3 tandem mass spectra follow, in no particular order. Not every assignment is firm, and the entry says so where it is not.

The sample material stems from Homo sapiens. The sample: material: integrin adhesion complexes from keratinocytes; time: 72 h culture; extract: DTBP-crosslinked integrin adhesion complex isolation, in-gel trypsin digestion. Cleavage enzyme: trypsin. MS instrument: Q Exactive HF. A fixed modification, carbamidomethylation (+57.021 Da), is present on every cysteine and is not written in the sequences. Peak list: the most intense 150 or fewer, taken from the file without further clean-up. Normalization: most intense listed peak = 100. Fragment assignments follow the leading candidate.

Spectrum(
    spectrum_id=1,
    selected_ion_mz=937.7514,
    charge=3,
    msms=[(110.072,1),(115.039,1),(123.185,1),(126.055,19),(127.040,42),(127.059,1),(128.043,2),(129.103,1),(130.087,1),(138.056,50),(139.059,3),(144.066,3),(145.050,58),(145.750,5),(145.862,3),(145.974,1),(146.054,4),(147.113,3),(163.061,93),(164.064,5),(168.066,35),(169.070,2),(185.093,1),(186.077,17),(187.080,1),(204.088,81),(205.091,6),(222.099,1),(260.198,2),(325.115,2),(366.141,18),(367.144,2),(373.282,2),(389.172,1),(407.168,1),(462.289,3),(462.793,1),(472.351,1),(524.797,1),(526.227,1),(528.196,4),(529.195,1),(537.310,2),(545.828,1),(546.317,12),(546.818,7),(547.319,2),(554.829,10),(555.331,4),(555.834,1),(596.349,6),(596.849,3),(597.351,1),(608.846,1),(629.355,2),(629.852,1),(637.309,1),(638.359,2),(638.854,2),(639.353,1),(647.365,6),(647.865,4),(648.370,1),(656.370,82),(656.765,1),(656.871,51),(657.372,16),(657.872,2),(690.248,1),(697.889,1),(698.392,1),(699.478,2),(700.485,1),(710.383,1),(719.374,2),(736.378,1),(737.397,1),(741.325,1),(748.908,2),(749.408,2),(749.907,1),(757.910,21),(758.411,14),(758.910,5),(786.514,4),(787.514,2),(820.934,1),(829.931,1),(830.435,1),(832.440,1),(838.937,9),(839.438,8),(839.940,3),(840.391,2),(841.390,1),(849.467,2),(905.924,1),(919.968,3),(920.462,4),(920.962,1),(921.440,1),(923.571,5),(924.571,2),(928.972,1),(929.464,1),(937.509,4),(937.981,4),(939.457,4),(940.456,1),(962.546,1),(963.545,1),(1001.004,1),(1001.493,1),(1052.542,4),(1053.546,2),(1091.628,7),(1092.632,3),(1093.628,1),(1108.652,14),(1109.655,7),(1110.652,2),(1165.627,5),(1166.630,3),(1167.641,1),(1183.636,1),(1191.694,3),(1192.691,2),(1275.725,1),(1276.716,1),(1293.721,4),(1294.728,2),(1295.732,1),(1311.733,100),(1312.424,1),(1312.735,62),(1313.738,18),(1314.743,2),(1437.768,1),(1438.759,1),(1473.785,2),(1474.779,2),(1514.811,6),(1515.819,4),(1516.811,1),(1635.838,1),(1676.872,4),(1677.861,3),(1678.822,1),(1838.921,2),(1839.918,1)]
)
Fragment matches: y1 +K = 147.113; y2 +L = 260.198; y3 +L = 373.282; y4 +V = 472.351; y7 +GAV = 699.478; y8 +S = 786.514; y9 +H = 923.571; y9(2+) = 462.289; b8 = 736.378; b9 +L = 849.467; b10 +L = 962.546; y1-H2O = 129.103; HexNAc fragment = 138.056; HexNAc fragment = 144.066; HexNAc-2H2O = 168.066; HexNAc-H2O = 186.077; HexNAc = 204.088; HexHexNAc = 366.141; Hex2HexNAc = 528.196; Y0(2+) = 554.829; Y1(2+) = 656.370; Y2(2+) = 757.910; Y3(2+) = 838.937; Y4(2+) = 919.968; Y0 = 1108.652; Y1 = 1311.733; Y2 = 1514.811; Y3 = 1676.872; Y4 = 1838.921; HexNAc fragment isotope = 139.059; HexNAc-2H2O isotope = 169.070; HexNAc-H2O isotope = 187.080; HexNAc isotope = 205.091; HexHexNAc isotope = 367.144; y9(2+) isotope = 462.793; Hex2HexNAc isotope = 529.195; Y0(2+) isotope = 555.331; Y0(2+) 2nd isotope = 555.834; Y1(2+) isotope = 656.871; Y1(2+) 2nd isotope = 657.372; Y1(2+) 3rd isotope = 657.872; y7 isotope = 700.485; Y2(2+) isotope = 758.411; Y2(2+) 2nd isotope = 758.910; y8 isotope = 787.514; Y3(2+) isotope = 839.438; Y3(2+) 2nd isotope = 839.940; Y4(2+) isotope = 920.462; Y4(2+) 2nd isotope = 920.962; y9 isotope = 924.571; b10 isotope = 963.545; Y0 isotope = 1109.655; Y0 2nd isotope = 1110.652; Y1 isotope = 1312.735; Y1 2nd isotope = 1313.738; Y1 3rd isotope = 1314.743; Y2 isotope = 1515.819; Y2 2nd isotope = 1516.811; Y3 isotope = 1677.861; Y4 isotope = 1839.918
Best hit: AN[+1702.5813]HSGAVVLLK, 90%

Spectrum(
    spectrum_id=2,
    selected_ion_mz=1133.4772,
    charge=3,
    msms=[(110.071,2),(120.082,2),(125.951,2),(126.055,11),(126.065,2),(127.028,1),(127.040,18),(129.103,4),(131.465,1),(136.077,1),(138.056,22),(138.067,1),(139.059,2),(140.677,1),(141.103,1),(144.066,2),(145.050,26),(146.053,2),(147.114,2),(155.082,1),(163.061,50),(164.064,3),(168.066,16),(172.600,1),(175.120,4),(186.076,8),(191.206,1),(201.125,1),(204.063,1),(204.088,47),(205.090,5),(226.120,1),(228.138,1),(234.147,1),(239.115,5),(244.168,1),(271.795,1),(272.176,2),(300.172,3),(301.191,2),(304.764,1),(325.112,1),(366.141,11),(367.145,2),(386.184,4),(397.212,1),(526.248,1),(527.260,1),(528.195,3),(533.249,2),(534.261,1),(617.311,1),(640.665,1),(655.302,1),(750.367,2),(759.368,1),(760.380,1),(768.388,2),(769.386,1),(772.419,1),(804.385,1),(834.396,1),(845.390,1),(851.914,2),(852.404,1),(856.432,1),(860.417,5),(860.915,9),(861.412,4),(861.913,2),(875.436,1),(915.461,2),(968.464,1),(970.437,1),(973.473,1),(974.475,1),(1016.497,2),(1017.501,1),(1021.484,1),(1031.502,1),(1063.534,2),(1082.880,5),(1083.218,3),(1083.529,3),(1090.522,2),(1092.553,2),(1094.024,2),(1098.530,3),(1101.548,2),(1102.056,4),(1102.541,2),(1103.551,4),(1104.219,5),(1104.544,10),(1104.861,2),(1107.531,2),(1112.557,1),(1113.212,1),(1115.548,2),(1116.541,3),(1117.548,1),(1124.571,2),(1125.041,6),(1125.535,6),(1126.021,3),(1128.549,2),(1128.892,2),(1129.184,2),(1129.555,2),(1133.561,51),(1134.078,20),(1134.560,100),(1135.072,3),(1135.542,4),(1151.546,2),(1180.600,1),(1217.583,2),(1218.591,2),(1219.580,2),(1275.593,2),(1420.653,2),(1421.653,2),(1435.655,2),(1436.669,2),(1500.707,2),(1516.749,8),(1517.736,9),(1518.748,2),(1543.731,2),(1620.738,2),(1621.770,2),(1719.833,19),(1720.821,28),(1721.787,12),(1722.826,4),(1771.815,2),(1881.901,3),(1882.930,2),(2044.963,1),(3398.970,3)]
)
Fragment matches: y1 +K = 147.114; y2 +S = 234.147; y4 +EY = 526.248; y5 +E = 655.302; y6 +L = 768.388; y7 +F = 915.461; y8 +T = 1016.497; y10 +NS = 1217.583; b2 +LW = 300.172; y1-H2O = 129.103; y6-H2O = 750.367; b8-H2O = 973.473; b9-H2O = 1102.541; a2 = 272.176; HexNAc fragment = 138.056; HexNAc fragment = 144.066; HexNAc-2H2O = 168.066; HexNAc-H2O = 186.076; HexNAc = 204.088; HexHexNAc = 366.141; Hex2HexNAc = 528.195; Y1(2+) = 860.417; Y0 = 1516.749; Y1 = 1719.833; F immonium = 120.082; Y immonium = 136.077; HexNAc fragment isotope = 139.059; HexNAc isotope = 205.090; HexHexNAc isotope = 367.145; y6 isotope = 769.386; Y1(2+) isotope = 860.915; Y1(2+) 2nd isotope = 861.412; Y1(2+) 3rd isotope = 861.913; b8-H2O isotope = 974.475; y8 isotope = 1017.501; y10 isotope = 1218.591
Best hit: LWNSTFLEEYSK plus an N-glycan near 1882 Da; its composition is open, 90%

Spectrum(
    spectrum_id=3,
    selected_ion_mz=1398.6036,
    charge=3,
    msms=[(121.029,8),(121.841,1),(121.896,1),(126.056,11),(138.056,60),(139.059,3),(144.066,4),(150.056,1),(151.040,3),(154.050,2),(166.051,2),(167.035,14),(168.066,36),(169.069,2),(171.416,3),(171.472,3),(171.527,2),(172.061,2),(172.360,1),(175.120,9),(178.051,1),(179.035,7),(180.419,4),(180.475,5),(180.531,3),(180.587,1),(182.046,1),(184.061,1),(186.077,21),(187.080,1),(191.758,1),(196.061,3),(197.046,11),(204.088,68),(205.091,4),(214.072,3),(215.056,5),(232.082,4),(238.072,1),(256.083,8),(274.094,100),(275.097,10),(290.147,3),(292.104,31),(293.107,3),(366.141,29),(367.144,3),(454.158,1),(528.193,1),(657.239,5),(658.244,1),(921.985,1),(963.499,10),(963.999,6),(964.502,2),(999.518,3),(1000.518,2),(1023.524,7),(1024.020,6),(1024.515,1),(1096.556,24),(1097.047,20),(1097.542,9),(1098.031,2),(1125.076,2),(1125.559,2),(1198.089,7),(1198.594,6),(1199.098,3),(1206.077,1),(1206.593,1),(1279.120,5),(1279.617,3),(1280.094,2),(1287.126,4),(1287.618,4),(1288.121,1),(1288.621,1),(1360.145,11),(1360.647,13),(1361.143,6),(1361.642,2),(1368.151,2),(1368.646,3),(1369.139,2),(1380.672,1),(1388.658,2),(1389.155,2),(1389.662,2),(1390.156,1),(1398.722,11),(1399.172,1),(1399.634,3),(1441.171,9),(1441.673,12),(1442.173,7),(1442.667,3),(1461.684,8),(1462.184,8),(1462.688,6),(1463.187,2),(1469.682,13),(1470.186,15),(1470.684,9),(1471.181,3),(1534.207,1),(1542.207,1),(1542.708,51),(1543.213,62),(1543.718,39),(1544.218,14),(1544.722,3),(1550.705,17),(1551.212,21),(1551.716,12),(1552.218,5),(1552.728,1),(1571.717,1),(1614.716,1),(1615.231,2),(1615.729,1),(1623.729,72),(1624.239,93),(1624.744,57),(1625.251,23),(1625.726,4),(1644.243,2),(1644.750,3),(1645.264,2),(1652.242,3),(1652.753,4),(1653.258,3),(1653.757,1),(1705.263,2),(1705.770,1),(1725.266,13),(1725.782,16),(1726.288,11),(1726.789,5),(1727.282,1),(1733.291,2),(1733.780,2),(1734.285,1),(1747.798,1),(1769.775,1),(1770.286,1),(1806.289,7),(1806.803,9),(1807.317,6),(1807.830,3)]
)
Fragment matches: no assignments
Best hit: no reliable match